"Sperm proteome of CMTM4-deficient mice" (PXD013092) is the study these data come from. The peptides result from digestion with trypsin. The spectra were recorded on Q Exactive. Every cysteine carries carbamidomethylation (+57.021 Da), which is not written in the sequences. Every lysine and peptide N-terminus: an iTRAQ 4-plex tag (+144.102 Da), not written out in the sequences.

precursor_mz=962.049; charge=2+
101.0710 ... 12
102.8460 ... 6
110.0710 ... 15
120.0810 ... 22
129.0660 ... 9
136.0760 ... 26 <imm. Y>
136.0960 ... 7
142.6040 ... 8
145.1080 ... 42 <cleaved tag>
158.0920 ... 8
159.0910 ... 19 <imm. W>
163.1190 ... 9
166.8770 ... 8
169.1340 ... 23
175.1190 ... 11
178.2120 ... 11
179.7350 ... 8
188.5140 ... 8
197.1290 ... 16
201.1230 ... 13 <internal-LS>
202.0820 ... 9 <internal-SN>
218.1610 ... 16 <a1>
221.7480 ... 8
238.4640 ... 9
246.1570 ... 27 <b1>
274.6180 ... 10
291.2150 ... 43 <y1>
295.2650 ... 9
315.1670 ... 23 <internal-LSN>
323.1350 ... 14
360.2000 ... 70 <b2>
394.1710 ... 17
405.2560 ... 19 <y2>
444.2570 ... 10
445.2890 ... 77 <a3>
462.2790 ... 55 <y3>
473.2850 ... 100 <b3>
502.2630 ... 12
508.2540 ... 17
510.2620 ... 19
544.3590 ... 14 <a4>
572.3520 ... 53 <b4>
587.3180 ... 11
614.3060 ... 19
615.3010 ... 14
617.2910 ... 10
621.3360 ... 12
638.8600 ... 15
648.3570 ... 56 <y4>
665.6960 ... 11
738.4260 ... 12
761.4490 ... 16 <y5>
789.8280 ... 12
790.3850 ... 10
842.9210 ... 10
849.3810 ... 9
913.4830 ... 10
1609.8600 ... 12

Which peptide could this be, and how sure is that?
TNLVLSNIYIWGNK (prob. 0.99)